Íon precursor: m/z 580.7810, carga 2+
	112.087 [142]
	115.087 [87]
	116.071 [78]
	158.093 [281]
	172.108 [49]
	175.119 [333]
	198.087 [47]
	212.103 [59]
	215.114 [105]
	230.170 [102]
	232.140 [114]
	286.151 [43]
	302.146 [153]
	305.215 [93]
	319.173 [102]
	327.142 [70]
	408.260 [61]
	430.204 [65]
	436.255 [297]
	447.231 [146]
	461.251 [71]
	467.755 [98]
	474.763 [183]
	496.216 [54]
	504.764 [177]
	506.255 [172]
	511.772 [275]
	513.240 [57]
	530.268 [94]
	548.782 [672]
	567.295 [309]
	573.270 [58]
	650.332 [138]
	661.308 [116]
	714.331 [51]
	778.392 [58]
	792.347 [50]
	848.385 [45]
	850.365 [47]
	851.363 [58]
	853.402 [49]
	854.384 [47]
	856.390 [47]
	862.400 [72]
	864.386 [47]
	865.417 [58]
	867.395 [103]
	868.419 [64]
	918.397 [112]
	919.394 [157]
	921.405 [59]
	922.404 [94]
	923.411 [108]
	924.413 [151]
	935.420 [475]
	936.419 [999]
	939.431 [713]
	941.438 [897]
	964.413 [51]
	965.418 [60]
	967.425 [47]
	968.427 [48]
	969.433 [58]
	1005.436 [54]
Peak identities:
548.782 precursor-CH4SO++
175.119 y1
567.295 b2
436.255 b1
158.093 y1-NH3
302.146 y3-NH3
447.231 y4
112.087 imm. R-NH3
650.332 b3-CH4SO
661.308 y6-CH4SO
232.140 y2
215.114 y2-NH3
319.173 y3
530.268 y5-CH4SO
305.215 tag ion
430.204 y4-NH3
408.260 a1
778.392 b4-CH4SO
865.417 b5-CH4SO
969.433 b6-H2O 13C
714.331 b3
968.427 b6-H2O
Proposed peptides:
#1 (tmtpro)-MMM(ox)QSGR, 0.95
Chemical formula: C39[13C]7H82N12[15N]2O14S3
Theoretical neutral mass: 1159.5473 Da
Mass error: +0.2 ppm
Intensity explained: 36%
Backbone bonds with an ion: 6 of 6
Neutral mass: 1159.547 Da
Residues the ladder does not order: none

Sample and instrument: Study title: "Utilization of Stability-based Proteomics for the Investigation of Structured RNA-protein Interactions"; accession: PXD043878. Organism of origin: Homo sapiens. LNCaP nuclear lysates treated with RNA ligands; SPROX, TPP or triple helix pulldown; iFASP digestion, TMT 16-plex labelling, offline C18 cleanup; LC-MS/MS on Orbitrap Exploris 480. Sample conditions: strain: LNCaP; material: nuclear lysate. The protein sample was treated with trypsin for digestion. MS/MS on Orbitrap Exploris 480, fragmentation by HCD.